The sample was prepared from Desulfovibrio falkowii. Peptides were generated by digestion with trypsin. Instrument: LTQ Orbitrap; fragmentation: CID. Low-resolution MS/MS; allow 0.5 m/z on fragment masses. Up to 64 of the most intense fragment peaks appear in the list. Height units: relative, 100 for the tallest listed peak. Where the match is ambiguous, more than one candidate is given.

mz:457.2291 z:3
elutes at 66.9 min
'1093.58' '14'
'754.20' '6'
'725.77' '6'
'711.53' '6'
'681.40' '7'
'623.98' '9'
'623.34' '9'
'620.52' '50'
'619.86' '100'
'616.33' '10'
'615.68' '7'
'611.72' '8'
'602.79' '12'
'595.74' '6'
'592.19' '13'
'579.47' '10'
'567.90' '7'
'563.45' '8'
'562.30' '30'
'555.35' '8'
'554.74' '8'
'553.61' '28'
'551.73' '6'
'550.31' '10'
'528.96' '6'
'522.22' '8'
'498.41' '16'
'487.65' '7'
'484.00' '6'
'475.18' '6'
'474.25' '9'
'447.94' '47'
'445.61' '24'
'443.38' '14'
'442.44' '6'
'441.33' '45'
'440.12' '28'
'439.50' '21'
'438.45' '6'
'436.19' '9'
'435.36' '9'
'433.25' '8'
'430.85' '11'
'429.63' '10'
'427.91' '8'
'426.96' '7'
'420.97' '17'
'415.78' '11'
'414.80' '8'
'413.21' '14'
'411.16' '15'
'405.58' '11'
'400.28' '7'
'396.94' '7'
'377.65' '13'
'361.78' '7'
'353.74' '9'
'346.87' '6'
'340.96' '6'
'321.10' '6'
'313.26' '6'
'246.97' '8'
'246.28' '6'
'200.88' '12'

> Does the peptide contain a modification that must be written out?
Negative.

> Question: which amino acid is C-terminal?
K, lysine.

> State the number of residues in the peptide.
A total of 11 residues.

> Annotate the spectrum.
616.33 y(5) | 429.63 y(7)²⁺ +EL | 498.41 y(8)²⁺ +H | 562.30 y(9)²⁺ +Q | 619.86 y(10)²⁺ +D | 246.97 b(2) +MD | 321.10 b(5)²⁺ +QHE | 754.20 b(6) +L | 377.65 b(6)²⁺ | 555.35 b(9)²⁺ +ELL | 711.53 y(6)-H2O | 420.97 y(7)-H2O²⁺ | 433.25 b(7)-H2O²⁺

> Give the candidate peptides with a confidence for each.
  MDQHELELLNK 99%

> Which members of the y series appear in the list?
y5, y7, y8, y9 and y10.

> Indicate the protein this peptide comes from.
DUF465 domain-containing protein (Defa_02930, A0ABQ0E5B4), residues 1 to 11.

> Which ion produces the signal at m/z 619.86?
m/z 619.86 is labelled y(10)²⁺, which refers to the last 10 residues (DQHELELLNK), charge 2+.